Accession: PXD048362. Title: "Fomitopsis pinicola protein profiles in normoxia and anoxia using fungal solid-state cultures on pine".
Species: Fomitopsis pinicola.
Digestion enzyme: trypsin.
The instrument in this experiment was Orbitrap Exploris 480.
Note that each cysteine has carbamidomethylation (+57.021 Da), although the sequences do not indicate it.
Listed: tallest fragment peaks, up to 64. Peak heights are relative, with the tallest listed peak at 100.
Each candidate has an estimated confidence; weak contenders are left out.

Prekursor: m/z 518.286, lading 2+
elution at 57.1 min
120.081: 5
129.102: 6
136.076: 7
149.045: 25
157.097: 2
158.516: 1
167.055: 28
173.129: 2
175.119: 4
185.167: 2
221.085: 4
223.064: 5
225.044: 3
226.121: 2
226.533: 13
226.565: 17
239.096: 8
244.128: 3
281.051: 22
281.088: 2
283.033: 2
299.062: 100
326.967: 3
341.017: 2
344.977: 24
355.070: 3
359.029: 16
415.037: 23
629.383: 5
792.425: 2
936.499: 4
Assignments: 175.119 y1, 629.383 y5, 936.499 y8, 157.097 b2, 244.128 b3, 226.121 b3-H2O, 129.102 a2, 136.076 imm(Y)
Top candidate: VGSYPLLMR 90%
Modified residues: none | Theoretical neutral mass: 1034.5583 Da | Bonds covered: 5 of 8 | Precursor neutral mass: 1034.557 Da | Residues the ladder does not order: P5-M8